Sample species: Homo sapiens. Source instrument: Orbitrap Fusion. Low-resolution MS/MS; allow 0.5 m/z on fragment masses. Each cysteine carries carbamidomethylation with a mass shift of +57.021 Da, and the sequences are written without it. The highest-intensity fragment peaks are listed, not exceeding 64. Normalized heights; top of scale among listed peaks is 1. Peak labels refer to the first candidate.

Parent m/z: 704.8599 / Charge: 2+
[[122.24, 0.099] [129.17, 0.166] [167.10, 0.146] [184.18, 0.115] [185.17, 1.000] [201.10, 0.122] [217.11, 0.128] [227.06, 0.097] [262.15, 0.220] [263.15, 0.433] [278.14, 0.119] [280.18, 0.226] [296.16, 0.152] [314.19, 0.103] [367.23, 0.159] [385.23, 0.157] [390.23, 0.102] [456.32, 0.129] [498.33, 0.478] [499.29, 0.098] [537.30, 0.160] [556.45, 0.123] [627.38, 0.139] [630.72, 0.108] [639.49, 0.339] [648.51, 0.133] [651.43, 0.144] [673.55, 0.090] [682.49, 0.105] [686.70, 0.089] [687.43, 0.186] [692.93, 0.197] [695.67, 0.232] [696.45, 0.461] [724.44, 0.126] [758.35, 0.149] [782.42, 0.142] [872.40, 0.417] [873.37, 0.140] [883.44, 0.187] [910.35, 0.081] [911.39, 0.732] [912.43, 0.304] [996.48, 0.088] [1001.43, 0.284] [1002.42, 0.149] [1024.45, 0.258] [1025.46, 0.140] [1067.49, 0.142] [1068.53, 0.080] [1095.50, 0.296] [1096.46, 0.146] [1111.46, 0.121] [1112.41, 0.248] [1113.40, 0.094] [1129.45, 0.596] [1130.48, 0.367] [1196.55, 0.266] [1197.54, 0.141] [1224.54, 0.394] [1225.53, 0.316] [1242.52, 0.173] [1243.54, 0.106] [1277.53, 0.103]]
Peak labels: 185.17 (y1); 314.19 (y2); 385.23 (y3); 498.33 (y4); 627.38 (y5); 758.35 (y6); 872.40 (y7); 1001.43 (y8); 1129.45 (y9); 648.51 (y10++); 280.18 (b2); 537.30 (b4); 651.43 (b5); 782.42 (b6); 911.39 (b7); 456.32 (b7++); 1024.45 (b8); 1095.50 (b9); 1224.54 (b10); 167.10 (y1-H2O); 296.16 (y2-H2O); 1111.46 (y9-H2O); 639.49 (y10-H2O++); 262.15 (b2-H2O); 263.15 (b2-NH3); 390.23 (b3-H2O); 883.44 (a7); 996.48 (a8); 1067.49 (a9); 1196.55 (a10); 499.29 (y4 13C); 873.37 (y7 13C); 912.43 (b7 13C); 1002.42 (y8 13C); 1025.46 (b8 13C); 1096.46 (b9 13C); 1130.48 (y9 13C); 1225.53 (b10 13C)
Peptide call: LR(+10)QENMELAER(+10)
P(correct): 99%
Mods: a heavy SILAC label on R2 and a heavy SILAC label on R11
Mass error: +0.6 ppm
Intensity explained: 72%
Bond coverage: 10 of 10
Protein: Alpha-taxilin (TXLNA, P40222)
Measured neutral mass: 1407.705 Da